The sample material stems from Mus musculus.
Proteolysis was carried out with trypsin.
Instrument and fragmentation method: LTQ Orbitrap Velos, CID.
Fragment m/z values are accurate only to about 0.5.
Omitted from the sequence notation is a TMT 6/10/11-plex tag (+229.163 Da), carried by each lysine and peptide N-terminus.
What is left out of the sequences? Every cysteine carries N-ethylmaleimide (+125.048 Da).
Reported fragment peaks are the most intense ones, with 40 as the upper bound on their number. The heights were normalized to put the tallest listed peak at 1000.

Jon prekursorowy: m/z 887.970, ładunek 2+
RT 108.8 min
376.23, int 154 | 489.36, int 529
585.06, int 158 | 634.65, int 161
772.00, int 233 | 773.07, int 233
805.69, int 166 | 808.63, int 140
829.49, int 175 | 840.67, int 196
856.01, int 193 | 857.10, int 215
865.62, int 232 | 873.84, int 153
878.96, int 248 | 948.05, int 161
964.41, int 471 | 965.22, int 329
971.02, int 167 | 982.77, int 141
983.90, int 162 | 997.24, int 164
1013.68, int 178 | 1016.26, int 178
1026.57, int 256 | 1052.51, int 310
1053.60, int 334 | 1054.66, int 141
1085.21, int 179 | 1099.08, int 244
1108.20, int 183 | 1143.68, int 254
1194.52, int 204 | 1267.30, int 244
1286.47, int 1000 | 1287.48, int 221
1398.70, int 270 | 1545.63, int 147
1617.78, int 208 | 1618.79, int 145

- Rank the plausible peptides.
  #1 FGFTFNCDIK	0.99

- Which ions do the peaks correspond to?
  376.23 (y1), 489.36 (y2), 1194.52 (y7), 1398.70 (y9), 829.49 (b5), 1286.47 (b8), 878.96 (parent-18^2+), 1287.48 (b8 M+1)

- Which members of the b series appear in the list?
  b5 and b8.

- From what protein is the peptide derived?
  RNA 3'-terminal phosphate cyclase (RtcA, Q9D7H3), residues 147 to 156.

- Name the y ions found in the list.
  y1, y2, y7 and y9.

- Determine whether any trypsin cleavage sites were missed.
  Zero missed sites.